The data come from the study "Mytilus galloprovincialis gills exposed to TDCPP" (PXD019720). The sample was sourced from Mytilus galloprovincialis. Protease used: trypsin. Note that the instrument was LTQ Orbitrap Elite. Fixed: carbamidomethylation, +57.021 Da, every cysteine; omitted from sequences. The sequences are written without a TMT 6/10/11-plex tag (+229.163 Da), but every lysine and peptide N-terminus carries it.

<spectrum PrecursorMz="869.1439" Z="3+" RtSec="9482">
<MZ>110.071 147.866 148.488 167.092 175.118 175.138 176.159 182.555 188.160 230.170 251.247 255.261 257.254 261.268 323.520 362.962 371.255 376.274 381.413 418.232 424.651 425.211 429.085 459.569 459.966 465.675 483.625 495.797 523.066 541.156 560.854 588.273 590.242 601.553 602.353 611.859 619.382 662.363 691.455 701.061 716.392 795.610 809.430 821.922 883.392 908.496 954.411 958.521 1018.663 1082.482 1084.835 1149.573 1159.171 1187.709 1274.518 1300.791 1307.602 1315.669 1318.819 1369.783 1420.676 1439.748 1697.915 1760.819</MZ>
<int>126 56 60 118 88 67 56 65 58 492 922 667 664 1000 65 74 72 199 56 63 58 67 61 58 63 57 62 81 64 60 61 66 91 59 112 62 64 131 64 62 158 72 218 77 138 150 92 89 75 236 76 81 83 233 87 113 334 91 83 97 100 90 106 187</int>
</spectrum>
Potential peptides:
- GMALNLERDNVGVVVFGNDK | 90%
Monoisotopic mass: 2604.4100 Da
Intensity explained: 18%
Bonds covered: 8 of 19
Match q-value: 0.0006
From protein: ATP synthase subunit alpha (MGAL_10B056553, A0A8B6CRC1)
Organism: Mytilus galloprovincialis
Observed mass: 2604.410 Da
Interpreted peaks: 376.27 [y1], 662.36 [y4], 809.43 [y5], 908.50 [y6], 418.23 [b2], 602.35 [b4], 716.39 [b5], 958.52 [b7], 1697.92 [b14], 230.17 [cleaved tag]
Probable co-eluting peptide: FKLPENLPQAQYEGMLDR [z=3] - 175.12 [y1], 883.39 [y7], 1187.71 [b6], 1300.79 [b7], 1307.60 [y11], 1420.68 [y12], 1760.82 [y15]